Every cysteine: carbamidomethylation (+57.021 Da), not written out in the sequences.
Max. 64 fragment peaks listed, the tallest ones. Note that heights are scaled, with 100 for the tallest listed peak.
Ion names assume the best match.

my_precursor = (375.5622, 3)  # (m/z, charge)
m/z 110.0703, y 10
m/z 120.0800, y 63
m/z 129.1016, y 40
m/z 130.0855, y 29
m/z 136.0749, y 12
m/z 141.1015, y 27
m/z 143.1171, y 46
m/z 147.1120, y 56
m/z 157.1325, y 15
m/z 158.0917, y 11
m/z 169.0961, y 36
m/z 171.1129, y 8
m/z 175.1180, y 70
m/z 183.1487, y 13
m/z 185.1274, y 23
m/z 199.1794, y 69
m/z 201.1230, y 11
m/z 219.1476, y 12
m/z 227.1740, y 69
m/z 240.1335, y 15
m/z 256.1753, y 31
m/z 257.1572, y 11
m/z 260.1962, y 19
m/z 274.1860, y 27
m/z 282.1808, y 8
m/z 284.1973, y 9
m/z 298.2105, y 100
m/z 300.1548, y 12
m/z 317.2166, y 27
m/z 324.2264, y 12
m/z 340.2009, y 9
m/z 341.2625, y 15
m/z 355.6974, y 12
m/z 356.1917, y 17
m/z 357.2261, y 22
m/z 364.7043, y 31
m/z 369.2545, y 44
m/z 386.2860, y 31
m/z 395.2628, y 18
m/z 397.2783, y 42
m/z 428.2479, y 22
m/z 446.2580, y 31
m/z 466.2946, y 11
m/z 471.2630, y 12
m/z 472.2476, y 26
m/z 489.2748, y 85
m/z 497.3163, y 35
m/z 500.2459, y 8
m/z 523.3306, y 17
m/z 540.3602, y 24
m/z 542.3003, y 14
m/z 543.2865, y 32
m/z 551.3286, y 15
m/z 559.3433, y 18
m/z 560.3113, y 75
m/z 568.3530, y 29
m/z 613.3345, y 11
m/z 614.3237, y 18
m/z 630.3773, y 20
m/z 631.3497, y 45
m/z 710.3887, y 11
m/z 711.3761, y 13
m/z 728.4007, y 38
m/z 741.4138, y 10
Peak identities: 141.1015 (internal PA-CO), 143.1171 (internal AV-CO), 157.1325 (internal LA-CO), 158.0917 (y1-NH3), 169.0961 (internal PA), 171.1129 (internal AV), 175.1180 (y1), 185.1274 (internal LA), 199.1794 (a2), 201.1230 (internal TV), 227.1740 (b2), 240.1335 (internal PAA), 256.1753 (y2-H2O), 257.1572 (y2-NH3), 274.1860 (y2), 284.1973 (internal LAV), 298.2105 (b3), 355.6974 (y7-H2O++), 356.1917 (y7-NH3++), 357.2261 (y3-H2O), 364.7043 (y7++), 397.2783 (b4), 471.2630 (y4-H2O), 472.2476 (y4-NH3), 489.2748 (y4), 542.3003 (y5-H2O), 543.2865 (y5-NH3), 560.3113 (y5), 613.3345 (y6-H2O), 614.3237 (y6-NH3), 631.3497 (y6), 710.3887 (y7-H2O), 711.3761 (y7-NH3), 728.4007 (y7)
Top candidate: LLAVPAANTVR
Confidence: confident, 99%
Formula: C50H89N15O14
Intensity explained: 62%
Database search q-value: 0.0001
Species: Homo sapiens
Precursor neutral mass: 1123.665 Da
Order not shown by the fragments: N8-T9

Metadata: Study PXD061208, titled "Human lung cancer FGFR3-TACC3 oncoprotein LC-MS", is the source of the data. The sample was sourced from Homo sapiens. Sample details: strain: A549; material: cell lysate immunoprecipitate; genotype: FGFR3 overexpression; extract: anti-FLAG immunoprecipitation. Protease for the digest: trypsin. Spectra were recorded on Orbitrap Exploris 480 using HCD fragmentation.